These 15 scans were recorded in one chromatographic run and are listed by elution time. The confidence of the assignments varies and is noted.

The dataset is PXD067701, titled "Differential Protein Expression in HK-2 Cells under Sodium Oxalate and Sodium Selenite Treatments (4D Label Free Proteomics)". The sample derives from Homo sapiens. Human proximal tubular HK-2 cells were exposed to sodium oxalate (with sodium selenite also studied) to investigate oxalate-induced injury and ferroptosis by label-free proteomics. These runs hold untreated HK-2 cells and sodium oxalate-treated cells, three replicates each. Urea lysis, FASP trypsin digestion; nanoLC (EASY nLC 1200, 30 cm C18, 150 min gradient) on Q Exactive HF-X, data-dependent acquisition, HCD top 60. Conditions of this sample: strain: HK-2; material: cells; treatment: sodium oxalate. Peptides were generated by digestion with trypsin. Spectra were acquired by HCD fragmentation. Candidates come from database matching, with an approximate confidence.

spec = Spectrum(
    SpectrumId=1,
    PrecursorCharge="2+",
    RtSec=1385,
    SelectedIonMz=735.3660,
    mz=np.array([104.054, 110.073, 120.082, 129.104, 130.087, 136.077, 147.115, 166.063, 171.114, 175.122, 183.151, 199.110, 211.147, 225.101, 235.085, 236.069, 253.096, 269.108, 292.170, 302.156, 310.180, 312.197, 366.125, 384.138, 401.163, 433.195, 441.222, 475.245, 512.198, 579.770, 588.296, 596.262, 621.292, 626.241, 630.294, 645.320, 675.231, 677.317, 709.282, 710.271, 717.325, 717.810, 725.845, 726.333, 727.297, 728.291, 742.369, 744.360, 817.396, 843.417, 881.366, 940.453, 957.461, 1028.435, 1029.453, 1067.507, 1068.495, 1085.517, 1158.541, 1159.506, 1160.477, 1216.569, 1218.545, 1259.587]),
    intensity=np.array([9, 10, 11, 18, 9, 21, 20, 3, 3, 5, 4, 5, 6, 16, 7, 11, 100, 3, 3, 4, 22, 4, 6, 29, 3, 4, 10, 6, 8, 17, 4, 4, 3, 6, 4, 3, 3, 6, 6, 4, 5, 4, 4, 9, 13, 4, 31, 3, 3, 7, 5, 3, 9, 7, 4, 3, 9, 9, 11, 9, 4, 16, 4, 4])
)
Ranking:
  LPTPEDNLDHYR - uncertain
Fragment ions: {"110.073": "Imm-H", "136.077": "Imm-Y", "175.122": "y1", "183.151": "a2", "211.147": "b2", "312.197": "b3", "475.245": "y3", "579.770": "y9^2", "621.292": "y10-18^2", "630.294": "y10^2", "817.396": "y6", "1158.541": "y9", "1259.587": "y10"}

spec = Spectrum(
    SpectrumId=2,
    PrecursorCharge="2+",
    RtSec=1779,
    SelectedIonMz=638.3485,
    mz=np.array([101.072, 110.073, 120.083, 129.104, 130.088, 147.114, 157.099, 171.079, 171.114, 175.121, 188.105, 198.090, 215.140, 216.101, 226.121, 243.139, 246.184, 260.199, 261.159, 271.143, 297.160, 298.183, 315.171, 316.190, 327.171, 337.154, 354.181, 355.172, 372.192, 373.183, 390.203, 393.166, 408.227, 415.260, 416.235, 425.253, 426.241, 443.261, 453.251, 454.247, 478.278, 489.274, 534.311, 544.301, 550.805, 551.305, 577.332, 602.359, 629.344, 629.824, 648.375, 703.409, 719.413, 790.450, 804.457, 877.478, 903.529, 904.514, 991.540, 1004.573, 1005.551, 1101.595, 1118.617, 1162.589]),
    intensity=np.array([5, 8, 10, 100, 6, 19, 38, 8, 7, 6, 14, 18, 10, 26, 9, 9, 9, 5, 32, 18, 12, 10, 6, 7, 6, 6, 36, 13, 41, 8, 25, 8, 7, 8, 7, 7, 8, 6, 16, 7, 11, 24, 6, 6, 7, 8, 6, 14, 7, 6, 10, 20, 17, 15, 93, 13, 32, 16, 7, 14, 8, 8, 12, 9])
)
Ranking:
  IGNNSAAAVSMLK - probable
Fragment ions: {"129.104": "y1-18", "130.088": "y1-17", "147.114": "y1", "171.114": "b2", "260.199": "y2", "478.278": "y4", "577.332": "y5", "629.344": "p-18^2", "629.824": "p-17^2", "648.375": "y6", "719.413": "y7", "790.450": "y8", "877.478": "y9", "991.540": "y10", "1162.589": "y12"}

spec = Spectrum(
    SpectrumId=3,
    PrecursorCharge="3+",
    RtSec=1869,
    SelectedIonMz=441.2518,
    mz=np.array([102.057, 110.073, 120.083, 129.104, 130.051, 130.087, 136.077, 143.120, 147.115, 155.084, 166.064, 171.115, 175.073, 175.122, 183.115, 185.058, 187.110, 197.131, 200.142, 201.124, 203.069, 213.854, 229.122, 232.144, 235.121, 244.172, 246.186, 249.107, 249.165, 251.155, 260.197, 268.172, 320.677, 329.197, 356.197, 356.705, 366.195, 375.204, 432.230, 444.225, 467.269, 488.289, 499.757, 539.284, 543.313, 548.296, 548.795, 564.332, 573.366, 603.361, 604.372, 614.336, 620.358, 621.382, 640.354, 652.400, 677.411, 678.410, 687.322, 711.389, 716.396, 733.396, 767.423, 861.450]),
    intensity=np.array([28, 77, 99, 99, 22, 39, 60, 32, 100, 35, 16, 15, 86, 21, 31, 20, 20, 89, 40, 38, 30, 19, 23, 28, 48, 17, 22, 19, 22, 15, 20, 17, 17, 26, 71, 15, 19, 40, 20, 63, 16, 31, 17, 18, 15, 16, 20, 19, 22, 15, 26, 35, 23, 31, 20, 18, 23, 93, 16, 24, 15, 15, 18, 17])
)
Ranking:
  NLQHLDLLNNK - secure
Fragment ions: {"110.073": "Imm-H", "129.104": "y1-18", "130.087": "y1-17", "147.115": "y1", "200.142": "a2", "356.197": "b3", "375.204": "y3", "488.289": "y4", "716.396": "y6"}

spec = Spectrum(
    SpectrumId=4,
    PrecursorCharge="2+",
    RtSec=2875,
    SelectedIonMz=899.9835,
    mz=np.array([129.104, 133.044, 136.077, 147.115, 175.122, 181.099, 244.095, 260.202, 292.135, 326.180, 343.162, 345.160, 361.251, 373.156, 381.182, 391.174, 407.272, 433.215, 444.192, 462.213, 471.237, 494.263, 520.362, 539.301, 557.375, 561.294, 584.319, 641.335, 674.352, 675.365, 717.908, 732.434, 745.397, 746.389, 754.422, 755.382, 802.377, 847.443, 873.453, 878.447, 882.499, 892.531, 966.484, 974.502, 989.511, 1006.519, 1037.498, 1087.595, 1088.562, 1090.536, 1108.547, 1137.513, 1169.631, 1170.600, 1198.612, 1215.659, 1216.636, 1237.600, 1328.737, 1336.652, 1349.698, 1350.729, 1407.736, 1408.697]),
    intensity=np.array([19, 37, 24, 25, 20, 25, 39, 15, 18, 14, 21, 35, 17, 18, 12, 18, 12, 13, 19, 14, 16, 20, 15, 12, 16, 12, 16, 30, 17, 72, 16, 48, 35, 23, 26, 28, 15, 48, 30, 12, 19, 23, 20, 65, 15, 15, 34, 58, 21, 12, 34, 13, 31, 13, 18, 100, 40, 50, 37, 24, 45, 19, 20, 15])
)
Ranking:
  GAVDQIQLTQAQLEER - secure
Fragment ions: {"175.122": "y1", "343.162": "b4", "433.215": "y3", "584.319": "b6", "674.352": "y5", "745.397": "y6", "873.453": "y7", "974.502": "y8", "1087.595": "y9", "1198.612": "y10-17", "1215.659": "y10", "1328.737": "y11", "1349.698": "b13-17"}

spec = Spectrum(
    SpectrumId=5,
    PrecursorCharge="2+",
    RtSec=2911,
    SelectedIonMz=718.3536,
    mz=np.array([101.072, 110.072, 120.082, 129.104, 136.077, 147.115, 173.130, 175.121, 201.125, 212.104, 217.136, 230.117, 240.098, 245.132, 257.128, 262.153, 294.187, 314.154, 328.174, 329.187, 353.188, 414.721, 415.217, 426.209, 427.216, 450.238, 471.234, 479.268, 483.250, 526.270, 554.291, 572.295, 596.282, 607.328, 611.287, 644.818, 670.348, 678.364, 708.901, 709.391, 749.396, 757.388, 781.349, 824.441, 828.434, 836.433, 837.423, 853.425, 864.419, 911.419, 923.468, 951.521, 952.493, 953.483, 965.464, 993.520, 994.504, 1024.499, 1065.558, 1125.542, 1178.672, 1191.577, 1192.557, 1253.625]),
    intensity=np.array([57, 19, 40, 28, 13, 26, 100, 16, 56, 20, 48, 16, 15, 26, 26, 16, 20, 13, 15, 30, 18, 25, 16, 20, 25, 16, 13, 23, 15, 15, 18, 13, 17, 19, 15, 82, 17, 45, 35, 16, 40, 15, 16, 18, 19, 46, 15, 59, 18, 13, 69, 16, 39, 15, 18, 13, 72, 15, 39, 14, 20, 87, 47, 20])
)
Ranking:
  FPPEAINNFC(cam)AR - favoured
Fragment ions: {"120.082": "Imm-F", "175.121": "y1", "217.136": "a2", "245.132": "b2", "471.234": "b4", "596.282": "y10^2", "644.818": "y11^2", "781.349": "y6", "965.464": "y8", "1191.577": "y10"}

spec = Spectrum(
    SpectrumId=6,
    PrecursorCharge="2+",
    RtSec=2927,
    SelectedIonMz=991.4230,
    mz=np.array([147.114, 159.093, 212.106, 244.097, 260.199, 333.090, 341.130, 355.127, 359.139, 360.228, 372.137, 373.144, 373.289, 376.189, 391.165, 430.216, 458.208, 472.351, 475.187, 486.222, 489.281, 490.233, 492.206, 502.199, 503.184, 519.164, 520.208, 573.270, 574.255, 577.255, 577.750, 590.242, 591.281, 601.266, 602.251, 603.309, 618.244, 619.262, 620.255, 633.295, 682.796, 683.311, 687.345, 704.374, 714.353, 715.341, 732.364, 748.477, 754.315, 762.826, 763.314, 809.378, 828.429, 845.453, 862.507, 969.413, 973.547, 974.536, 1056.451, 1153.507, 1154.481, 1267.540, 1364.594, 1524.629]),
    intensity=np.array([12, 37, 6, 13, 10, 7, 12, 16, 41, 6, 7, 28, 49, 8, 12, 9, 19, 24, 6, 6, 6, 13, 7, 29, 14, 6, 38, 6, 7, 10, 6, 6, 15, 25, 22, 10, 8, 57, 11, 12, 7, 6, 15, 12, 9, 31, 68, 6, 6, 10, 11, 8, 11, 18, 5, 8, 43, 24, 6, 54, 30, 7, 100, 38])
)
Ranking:
  GDWVC(cam)PNPSC(cam)GNMNFAR - secure
Fragment ions: {"159.093": "Imm-W", "341.130": "b3-18", "359.139": "b3", "372.137": "internal-C(cam)PN", "430.216": "a4", "458.208": "b4", "520.208": "y9-17^2", "577.255": "y10^2", "590.242": "a5", "618.244": "b5", "682.796": "y12^2", "754.315": "y13-17^2", "762.826": "y13^2", "809.378": "y7", "969.413": "y8", "1056.451": "y9", "1153.507": "y10", "1267.540": "y11", "1364.594": "y12", "1524.629": "y13"}

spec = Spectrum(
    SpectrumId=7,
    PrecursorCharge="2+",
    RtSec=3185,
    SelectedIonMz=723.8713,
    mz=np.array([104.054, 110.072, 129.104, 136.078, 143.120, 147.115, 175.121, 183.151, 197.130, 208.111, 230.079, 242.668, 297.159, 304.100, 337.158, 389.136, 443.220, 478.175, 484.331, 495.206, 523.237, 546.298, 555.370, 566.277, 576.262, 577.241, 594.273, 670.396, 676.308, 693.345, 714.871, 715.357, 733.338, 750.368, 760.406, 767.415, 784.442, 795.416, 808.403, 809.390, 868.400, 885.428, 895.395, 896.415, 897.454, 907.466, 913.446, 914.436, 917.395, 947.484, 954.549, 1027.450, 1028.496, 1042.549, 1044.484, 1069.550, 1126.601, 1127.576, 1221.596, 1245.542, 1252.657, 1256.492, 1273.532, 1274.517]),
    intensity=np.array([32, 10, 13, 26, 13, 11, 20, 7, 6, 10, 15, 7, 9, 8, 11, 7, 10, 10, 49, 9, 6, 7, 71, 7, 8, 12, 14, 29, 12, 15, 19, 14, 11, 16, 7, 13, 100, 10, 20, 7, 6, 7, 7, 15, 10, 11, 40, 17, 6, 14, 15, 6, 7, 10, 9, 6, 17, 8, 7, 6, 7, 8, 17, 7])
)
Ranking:
  QPQWVFDSVNAR - favoured
Fragment ions: {"175.121": "y1", "208.111": "b2-18", "523.237": "b4-17", "546.298": "y5", "715.357": "p-17^2", "808.403": "y7", "907.466": "y8", "1221.596": "y10"}

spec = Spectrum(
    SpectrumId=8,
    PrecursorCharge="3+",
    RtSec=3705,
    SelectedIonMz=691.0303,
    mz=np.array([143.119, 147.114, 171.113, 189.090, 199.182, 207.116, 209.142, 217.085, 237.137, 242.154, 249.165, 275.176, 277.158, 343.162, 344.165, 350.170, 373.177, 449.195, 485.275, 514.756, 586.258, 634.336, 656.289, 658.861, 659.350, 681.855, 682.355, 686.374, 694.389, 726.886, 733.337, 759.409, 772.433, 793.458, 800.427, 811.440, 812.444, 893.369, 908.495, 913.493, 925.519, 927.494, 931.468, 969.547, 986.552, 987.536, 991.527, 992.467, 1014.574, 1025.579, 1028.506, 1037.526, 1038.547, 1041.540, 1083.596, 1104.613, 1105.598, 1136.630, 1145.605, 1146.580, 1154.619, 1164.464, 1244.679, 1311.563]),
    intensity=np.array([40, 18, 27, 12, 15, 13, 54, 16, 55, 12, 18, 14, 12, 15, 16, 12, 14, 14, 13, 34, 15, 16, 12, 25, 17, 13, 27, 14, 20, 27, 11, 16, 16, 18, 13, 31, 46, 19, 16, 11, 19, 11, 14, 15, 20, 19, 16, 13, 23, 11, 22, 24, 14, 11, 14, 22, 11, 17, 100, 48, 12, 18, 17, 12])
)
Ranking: unidentified

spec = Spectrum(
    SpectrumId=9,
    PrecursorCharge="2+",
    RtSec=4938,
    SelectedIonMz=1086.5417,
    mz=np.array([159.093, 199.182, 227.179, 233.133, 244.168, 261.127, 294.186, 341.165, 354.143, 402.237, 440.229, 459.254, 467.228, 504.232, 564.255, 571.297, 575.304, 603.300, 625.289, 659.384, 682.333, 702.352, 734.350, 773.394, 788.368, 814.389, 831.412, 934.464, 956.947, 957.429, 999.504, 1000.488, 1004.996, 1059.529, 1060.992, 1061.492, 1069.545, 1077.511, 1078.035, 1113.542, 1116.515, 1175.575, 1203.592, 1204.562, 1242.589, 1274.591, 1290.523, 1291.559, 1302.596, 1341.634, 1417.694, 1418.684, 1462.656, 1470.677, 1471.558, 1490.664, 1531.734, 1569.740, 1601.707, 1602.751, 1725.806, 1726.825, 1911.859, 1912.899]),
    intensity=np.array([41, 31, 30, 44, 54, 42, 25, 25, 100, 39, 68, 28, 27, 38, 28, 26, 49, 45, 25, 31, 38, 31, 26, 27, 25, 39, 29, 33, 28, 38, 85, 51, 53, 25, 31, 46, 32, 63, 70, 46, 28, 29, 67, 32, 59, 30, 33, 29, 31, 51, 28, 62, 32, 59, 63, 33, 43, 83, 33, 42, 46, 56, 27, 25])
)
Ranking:
  YPWGVVEVENPEHNDFLK - secure
Fragment ions: {"159.093": "Imm-W", "233.133": "a2", "261.127": "b2", "341.165": "internal-PWG", "504.232": "b4", "575.304": "a5", "603.300": "b5", "702.352": "b6", "773.394": "y6", "831.412": "b7", "956.947": "b16^2", "999.504": "y8", "1004.996": "y17^2", "1059.529": "b9", "1077.511": "p-18^2", "1078.035": "p-17^2", "1113.542": "y9", "1242.589": "y10", "1341.634": "y11", "1470.677": "y12", "1569.740": "y13", "1912.899": "b16"}

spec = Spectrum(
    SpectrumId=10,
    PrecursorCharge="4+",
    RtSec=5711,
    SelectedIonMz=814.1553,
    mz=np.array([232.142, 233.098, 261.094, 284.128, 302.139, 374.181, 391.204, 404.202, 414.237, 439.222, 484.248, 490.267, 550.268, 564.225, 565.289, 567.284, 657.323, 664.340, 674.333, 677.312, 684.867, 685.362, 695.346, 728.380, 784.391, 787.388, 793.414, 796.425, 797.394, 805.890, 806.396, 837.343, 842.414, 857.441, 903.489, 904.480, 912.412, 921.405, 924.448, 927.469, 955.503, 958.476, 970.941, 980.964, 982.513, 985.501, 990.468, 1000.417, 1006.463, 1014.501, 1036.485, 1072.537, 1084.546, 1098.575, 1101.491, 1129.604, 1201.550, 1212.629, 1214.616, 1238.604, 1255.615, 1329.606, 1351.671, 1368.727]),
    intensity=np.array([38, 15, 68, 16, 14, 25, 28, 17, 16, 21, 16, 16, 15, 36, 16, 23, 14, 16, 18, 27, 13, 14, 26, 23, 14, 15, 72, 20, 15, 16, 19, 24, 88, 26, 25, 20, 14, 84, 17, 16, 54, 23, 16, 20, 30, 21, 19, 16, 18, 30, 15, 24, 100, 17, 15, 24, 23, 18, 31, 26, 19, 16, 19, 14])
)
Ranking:
  VSVQLEASPAFLAVPEKEQETYC(cam)IC(cam)GN(deam)GR - probable
Fragment ions: {"232.142": "y2", "414.237": "b4", "484.248": "internal-PEKE", "564.225": "y5", "677.312": "y6", "796.425": "b8-18", "837.343": "y7", "912.412": "y15-18^2", "921.405": "y15^2", "970.941": "y16^2", "982.513": "b10", "1000.417": "y8", "1006.463": "y17^2", "1129.604": "b11"}

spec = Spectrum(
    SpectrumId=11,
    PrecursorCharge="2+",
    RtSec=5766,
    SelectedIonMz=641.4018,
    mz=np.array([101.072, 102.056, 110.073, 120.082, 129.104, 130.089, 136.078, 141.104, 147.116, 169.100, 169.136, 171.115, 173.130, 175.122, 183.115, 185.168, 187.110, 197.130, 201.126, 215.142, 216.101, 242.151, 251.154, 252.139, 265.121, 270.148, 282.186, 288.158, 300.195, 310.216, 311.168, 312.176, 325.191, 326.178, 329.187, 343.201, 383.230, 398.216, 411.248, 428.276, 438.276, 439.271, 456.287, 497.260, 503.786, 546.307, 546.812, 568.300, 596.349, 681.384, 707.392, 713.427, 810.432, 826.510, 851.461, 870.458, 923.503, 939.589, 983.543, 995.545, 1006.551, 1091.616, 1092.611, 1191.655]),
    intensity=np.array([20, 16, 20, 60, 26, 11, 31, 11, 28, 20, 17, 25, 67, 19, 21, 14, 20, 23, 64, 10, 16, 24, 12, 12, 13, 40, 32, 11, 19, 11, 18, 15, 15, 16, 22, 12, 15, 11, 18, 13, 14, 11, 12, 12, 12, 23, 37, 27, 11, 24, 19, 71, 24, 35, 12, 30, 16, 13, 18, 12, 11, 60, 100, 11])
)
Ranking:
  LGATLLPDLIQK - secure
Fragment ions: {"101.072": "Imm-Q", "129.104": "y1-18", "130.089": "y1-17", "147.116": "y1", "171.115": "b2", "242.151": "b3", "325.191": "b4-18", "343.201": "b4", "438.276": "b5-18", "456.287": "b5", "713.427": "y6", "826.510": "y7", "939.589": "y8"}

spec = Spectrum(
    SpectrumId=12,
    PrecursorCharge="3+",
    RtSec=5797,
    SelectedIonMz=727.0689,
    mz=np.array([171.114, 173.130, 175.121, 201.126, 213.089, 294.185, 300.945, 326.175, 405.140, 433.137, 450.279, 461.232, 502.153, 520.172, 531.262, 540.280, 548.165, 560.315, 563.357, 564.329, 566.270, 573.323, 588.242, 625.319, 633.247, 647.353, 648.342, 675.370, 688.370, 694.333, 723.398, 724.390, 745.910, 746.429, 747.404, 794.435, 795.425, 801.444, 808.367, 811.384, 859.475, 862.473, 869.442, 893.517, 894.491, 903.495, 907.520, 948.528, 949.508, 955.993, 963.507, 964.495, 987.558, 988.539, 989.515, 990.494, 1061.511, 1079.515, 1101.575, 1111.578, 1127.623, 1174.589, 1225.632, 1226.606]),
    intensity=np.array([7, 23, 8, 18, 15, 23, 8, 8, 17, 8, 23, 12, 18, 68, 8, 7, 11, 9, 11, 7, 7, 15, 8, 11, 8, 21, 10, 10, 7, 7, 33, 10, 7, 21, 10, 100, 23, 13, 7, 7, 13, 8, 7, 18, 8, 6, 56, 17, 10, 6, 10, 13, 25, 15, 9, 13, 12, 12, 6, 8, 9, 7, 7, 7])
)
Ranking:
  HGSVGGAQNLSALGALVSLSNAR - secure
Fragment ions: {"175.121": "y1", "461.232": "b10^2", "531.262": "b12-18^2", "560.315": "y5", "566.270": "b7", "625.319": "b14^2", "647.353": "y6", "694.333": "b8", "746.429": "y7", "808.367": "b9", "862.473": "y18-18^2", "949.508": "y20^2", "987.558": "y10", "990.494": "b11-18", "1061.511": "b12-18", "1079.515": "b12", "1174.589": "b13-18"}

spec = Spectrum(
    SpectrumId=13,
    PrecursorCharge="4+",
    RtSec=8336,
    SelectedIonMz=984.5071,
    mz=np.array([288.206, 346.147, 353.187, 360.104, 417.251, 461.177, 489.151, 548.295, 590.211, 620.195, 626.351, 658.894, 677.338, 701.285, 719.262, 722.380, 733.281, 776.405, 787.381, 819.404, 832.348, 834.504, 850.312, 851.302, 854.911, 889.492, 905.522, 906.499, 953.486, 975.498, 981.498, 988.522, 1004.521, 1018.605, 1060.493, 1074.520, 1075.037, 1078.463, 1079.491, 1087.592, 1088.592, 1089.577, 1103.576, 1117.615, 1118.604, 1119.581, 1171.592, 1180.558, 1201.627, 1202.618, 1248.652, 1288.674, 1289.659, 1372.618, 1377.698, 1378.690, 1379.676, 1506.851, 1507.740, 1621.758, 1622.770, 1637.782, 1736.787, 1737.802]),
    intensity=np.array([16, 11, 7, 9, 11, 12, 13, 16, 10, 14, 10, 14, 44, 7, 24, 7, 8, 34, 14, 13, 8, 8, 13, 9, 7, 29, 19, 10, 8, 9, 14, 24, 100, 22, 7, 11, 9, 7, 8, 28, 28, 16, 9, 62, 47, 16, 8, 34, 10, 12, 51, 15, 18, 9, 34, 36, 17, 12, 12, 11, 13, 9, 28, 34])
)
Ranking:
  LPQPEAVVALLQGMQPDGEGPVAPGGWHN(deam)GPHAPWAPR - uncertain
Fragment ions: {"626.351": "y5", "787.381": "y23^3", "819.404": "y15^2", "854.911": "y16^2", "905.522": "b9", "981.498": "y19^2", "988.522": "y9", "1018.605": "b10", "1074.520": "y21^2", "1180.558": "y23^2", "1637.782": "y15"}

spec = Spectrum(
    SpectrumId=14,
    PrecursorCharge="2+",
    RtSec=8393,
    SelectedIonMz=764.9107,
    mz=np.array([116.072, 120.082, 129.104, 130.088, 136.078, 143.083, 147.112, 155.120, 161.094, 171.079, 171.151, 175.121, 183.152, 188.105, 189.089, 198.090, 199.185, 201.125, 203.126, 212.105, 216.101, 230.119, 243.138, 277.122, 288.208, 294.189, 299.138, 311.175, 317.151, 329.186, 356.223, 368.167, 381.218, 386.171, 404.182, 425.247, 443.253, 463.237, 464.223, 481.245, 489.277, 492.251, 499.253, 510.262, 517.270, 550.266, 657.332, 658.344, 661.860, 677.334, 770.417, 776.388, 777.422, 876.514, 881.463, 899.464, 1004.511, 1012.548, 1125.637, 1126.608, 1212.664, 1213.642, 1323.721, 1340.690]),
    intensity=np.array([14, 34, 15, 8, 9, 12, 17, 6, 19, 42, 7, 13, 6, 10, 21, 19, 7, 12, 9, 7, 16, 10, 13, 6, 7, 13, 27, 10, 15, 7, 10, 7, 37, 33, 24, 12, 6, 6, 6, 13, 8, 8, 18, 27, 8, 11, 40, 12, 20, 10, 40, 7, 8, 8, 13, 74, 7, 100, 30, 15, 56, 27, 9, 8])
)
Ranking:
  STQSLIELFESFK - secure
Fragment ions: {"120.082": "Imm-F", "129.104": "y1-18", "130.088": "y1-17", "161.094": "a2", "171.079": "b2-18", "188.105": "internal-QS-28", "189.089": "b2", "198.090": "internal-QS-18", "201.125": "internal-SL", "216.101": "internal-QS", "243.138": "internal-IE", "277.122": "internal-FE", "299.138": "b3-18", "311.175": "internal-QSL-18", "317.151": "b3", "329.186": "internal-QSL", "356.223": "internal-LIE", "381.218": "y3", "386.171": "b4-18", "404.182": "b4", "443.253": "internal-SLIE", "492.251": "y4-18", "499.253": "b5-18", "510.262": "y4", "517.270": "b5", "657.332": "y5", "661.860": "y11-18^2", "770.417": "y6", "899.464": "y7", "1012.548": "y8", "1125.637": "y9", "1212.664": "y10"}

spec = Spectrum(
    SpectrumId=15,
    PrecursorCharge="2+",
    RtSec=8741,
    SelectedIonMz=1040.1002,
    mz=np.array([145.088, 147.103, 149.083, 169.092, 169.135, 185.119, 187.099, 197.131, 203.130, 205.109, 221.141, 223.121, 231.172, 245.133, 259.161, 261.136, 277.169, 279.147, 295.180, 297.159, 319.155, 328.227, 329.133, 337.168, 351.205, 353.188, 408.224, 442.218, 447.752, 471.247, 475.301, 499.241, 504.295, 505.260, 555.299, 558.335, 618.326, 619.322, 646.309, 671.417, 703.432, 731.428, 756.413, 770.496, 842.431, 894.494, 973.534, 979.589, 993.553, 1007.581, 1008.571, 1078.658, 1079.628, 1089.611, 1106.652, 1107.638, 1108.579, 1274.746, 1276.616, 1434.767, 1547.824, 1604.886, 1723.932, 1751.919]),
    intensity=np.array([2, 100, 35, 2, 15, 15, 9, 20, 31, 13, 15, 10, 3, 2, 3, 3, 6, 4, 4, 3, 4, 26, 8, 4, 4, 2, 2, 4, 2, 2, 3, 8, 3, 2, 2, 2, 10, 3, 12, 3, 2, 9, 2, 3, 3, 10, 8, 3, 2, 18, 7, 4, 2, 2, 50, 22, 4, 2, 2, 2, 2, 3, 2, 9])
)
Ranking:
  HAQPALLYLVPAC(cam)IGFPVL - probable
Fragment ions: {"231.172": "y2", "297.159": "internal-AQP", "319.155": "b3-18", "328.227": "y3", "329.133": "internal-PAC(cam)", "337.168": "b3", "442.218": "internal-PAC(cam)I", "475.301": "y4", "499.241": "internal-PAC(cam)IG", "504.295": "b9^2", "505.260": "b5", "558.335": "internal-PALLY", "646.309": "internal-PAC(cam)IGF", "671.417": "internal-PALLYL", "703.432": "a7", "731.428": "b7", "894.494": "b8", "973.534": "y9", "979.589": "a9", "1007.581": "b9", "1078.658": "a10", "1089.611": "b10-17", "1106.652": "b10", "1274.746": "b12", "1434.767": "b13", "1604.886": "b15"}